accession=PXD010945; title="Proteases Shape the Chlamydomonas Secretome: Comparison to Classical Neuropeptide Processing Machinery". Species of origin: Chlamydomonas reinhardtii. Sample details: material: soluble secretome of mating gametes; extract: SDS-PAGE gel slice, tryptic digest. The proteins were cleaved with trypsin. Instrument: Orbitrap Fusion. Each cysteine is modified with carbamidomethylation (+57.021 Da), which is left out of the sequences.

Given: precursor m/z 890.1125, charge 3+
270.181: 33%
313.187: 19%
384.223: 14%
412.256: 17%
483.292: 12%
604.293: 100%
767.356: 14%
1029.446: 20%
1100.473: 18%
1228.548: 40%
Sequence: AVVAAAPAGLASSFNLGAADFYPDTSGK (prob. 90%)
Modified residues: none
Chemical formula: C120H182N30O39
Monoisotopic mass: 2667.3180 Da
Organism: Chlamydomonas reinhardtii
Stretches of unproven order: A1-V3, P7-L16, G17-A19, D20-F21, P23-K28
Ions assigned: 270.18 is b3 | 313.19 is int VAAA | 412.26 is b5 | 483.29 is b6 | 604.29 is y6 | 767.36 is y7 | 1029.45 is y9 | 1228.55 is y12